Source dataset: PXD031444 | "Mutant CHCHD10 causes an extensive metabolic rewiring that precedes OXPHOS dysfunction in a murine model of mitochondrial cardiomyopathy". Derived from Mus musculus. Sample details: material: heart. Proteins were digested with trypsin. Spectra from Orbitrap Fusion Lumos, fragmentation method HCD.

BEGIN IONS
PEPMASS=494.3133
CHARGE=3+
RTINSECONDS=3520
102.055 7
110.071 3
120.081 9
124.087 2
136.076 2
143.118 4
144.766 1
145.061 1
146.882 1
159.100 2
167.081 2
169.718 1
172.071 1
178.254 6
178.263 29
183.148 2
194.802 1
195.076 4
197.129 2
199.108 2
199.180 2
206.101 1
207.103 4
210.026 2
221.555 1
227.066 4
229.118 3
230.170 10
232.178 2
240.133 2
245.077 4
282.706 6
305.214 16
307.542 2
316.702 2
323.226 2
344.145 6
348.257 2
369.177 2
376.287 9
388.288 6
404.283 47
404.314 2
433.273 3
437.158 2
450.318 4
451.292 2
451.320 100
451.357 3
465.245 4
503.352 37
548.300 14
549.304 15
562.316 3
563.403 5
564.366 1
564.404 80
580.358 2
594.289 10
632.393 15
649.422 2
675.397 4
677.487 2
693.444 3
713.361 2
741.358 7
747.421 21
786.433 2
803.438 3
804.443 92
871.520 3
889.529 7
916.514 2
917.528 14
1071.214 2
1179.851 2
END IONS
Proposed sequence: [+304.2071]-VVEDGILK[+304.2071]
Match confidence: 99%
PTMs: a TMTpro tag on the N-terminus and a TMTpro tag on K8 | Elemental formula: C55[13C]14H119N11[15N]4O19 | Calculated mass: 1479.9158 Da | Error: +1.5 ppm | Share of listed intensity explained: 69% | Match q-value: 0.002 | From protein: Catenin alpha-1 (Ctnna1, P26231) | Residues: 156-163 | Species: Mus musculus | Observed mass: 1479.918 Da | Residues the ladder does not order: none
Peak assignments: y_1 +K[+304.2071] 451.320, y_2 +L 564.404, y_2(2+) 282.706, y_3 +I 677.487, b_1 +[+304.2071]-V 404.283, b_2 +V 503.352, b_3 +E 632.393, b_4 +D 747.421, b_5 +G 804.443, b_6 +I 917.528, b_5-H2O 786.433, a_1 376.287, a_6 889.529, ED-H2O internal 227.066, VE internal 229.118, ED internal 245.077, VED internal 344.145, immonium E 102.055, tag ion 305.214